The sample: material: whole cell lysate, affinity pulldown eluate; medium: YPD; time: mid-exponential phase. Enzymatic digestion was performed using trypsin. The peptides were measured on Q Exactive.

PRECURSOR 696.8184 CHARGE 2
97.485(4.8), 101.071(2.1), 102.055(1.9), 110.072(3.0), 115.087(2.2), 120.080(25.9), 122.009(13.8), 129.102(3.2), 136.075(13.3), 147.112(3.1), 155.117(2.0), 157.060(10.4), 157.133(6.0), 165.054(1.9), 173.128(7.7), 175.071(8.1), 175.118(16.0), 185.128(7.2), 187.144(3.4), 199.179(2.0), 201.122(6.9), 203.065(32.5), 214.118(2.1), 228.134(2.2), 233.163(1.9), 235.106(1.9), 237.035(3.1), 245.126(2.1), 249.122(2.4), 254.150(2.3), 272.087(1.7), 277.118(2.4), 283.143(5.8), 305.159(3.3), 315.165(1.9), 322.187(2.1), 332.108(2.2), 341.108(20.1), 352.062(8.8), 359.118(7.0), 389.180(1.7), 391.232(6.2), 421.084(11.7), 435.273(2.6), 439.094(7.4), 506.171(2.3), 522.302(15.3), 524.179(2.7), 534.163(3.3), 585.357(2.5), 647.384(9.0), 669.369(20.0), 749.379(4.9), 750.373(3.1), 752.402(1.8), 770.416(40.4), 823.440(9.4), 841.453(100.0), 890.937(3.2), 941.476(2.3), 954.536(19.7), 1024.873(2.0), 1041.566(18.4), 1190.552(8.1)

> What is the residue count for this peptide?
Number of residues: 12.

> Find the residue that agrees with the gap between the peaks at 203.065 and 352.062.
The gap comes to 148.997. The residue that fits is cysteine (C) with methylthio (MMTS) blocking, residue mass 148.997.

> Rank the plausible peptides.
SDC[+45.9877]SIATFSLFR
Confidence in the match: 0.99
Next best: none

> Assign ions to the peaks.
immonium F = 120.080 | IA-CO internal = 157.133 | SI-CO internal = 173.128 | a2 = 175.071 | y1 = 175.118 | IA internal = 185.128 | SI internal = 201.122 | b2 = 203.065 | FS internal = 235.106 | C[+45.9877]S internal = 237.035 | TF internal = 249.122 | y2-NH3 = 305.159 | y2 = 322.187 | b3 = 352.062 | b4-H2O = 421.084 | y3 = 435.273 | b4 = 439.094 | y4 = 522.302 | b5-H2O = 534.163 | y5 = 669.369 | y6-H2O = 752.402 | y6 = 770.416 | y7-H2O = 823.440 | y7 = 841.453 | y8 = 954.536 | y9 = 1041.566

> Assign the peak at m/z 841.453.
The annotation at m/z 841.453 is y7, which stands for the last 7 residues (ATFSLFR), charge 1+.